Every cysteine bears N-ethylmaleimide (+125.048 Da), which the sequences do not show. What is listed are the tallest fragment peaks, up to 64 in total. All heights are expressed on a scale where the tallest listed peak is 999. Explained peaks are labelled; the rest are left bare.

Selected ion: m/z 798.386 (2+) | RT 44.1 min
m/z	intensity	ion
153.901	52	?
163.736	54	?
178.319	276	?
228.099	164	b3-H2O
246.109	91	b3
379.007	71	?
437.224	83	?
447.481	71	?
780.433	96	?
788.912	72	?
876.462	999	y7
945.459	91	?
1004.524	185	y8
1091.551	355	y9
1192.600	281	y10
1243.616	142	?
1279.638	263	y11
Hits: {"SSAASTSQPQLTFDR": "fairly high, 90%"}
Elemental formula: C66H106N20O26; Intensity explained: 70%; Bond coverage: 6 of 14; Precursor neutral mass: 1594.757 Da; Peptide ends: one end was not made by the enzyme; Residues whose order the peaks leave open: S1-A3, P9-R15

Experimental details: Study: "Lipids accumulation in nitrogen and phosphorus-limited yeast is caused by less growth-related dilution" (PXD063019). The study covers Yarrowia lipolytica and Rhodotorula toruloides. The proteins had been digested by trypsin. The spectra were recorded with HCD fragmentation.